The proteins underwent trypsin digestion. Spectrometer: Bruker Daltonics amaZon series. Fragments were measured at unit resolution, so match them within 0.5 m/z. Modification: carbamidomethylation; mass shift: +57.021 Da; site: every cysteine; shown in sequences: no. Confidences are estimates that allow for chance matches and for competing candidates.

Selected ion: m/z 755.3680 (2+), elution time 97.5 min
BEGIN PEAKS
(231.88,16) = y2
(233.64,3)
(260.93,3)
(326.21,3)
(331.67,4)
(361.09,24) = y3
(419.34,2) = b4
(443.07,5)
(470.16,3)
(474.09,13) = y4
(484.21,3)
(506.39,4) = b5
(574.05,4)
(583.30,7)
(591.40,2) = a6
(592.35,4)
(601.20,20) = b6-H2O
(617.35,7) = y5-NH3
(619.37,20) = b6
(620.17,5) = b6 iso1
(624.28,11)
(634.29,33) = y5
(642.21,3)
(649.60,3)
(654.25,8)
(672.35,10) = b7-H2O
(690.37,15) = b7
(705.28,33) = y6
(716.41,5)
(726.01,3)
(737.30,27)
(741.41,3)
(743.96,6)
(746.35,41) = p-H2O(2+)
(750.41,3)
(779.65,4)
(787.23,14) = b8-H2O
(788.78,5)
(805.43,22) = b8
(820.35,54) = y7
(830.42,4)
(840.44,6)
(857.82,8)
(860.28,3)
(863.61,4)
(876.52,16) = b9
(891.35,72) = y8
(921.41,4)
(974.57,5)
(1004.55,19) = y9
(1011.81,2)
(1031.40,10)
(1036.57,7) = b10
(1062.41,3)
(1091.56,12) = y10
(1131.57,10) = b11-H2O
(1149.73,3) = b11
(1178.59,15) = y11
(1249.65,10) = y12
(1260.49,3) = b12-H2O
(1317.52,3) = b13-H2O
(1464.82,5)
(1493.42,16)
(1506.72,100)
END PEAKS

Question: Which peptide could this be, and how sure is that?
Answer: {"LFASSIADACIEGR": "confident"}

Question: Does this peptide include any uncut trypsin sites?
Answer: Zero missed sites.